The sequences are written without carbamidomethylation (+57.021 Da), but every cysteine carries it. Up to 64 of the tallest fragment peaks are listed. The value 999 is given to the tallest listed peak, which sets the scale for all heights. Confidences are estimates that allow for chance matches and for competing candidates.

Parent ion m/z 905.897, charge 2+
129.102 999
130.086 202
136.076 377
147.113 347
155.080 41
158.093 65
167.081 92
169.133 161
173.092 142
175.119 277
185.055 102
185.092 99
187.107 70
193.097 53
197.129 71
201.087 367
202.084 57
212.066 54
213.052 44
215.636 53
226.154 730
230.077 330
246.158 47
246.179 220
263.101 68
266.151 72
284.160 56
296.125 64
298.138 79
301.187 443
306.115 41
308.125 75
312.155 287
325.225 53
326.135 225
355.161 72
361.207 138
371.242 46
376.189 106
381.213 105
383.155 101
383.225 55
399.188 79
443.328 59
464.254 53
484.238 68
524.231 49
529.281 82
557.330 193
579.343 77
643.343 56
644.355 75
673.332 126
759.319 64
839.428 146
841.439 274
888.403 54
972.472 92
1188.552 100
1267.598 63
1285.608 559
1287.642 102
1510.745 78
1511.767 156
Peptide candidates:
1. DN(-17.03)LGYTDEEM(+15.99)SPVDVK [30%]
2. anything else [70%]
Precursor neutral mass: 1809.779 Da
Assigned peaks: 129.102 -> y1-18, 130.086 -> y1-17, 136.076 -> Y immonium, 147.113 -> y1, 185.055 -> a2, 213.052 -> b2, 246.179 -> y2, 266.151 -> internal SPV-18, 284.160 -> internal SPV, 298.138 -> a3, 308.125 -> b3-18, 312.155 -> internal PVD, 326.135 -> b3, 355.161 -> a4, 361.207 -> y3, 383.155 -> b4, 399.188 -> internal SPVD, 557.330 -> y5, 644.355 -> y6

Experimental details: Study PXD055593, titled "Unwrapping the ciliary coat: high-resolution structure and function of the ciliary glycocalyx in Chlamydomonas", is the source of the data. Sample origin: Chlamydomonas reinhardtii. Protein cleavage by trypsin. Mass spectrometer Q Exactive HF, fragmentation HCD.